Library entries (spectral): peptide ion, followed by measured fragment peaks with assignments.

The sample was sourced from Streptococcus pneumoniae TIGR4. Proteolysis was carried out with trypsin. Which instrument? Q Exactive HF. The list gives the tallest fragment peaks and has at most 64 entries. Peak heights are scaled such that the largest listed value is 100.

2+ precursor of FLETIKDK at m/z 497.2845
84.08[12] "imm K-NH3"
86.10[29] "imm L/I"
87.04[2]
110.07[7]
112.09[2]
120.08[100] "imm F"
129.10[36] "y1-H2O+"
129.49[2]
130.09[4] "y1-NH3+"
147.11[9] "y1+"
158.09[3]
173.06[9]
175.12[17]
199.07[3]
206.82[2]
210.02[4]
213.09[4] "int. ET-H2O"
215.14[5] "int. TI"
226.12[5]
231.10[3] "int. ET"
233.16[71] "a2+"
242.19[4] "int. IK"
243.13[5] "int. LE"
244.12[9]
261.16[16] "b2+"
262.14[12] "y2+"
275.21[5]
295.15[4]
312.18[2]
324.17[2]
326.17[5]
344.19[3]
363.17[2]
372.22[6] "y3-H2O+"
382.18[3]
390.23[18] "y3+"
423.74[3]
479.22[3]
480.26[6]
481.26[7]
489.30[4]
503.32[4] "y4+"
569.30[4]
587.31[3]
602.38[4]
604.36[10] "y5+"
605.36[3]
715.40[6] "b6-NH3+"
733.41[16] "y6+"
734.40[4]
846.50[3] "y7+"
Estimated probability: 0.99

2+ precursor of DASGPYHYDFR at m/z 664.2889
110.07[13] "imm H"
129.84[6]
159.08[23] "a2+"
175.12[11] "y1+"
187.07[18] "b2+"
233.13[8]
253.76[6]
263.86[6]
268.62[6]
322.19[100] "y2+"
369.17[8] "y5++"
416.16[8] "int. HYD"
437.21[9] "y3+"
580.24[7]
600.28[12] "y4+"
676.26[8]
733.29[7]
737.34[21] "y5+"
997.44[11] "y7+"
Estimated probability: 0.99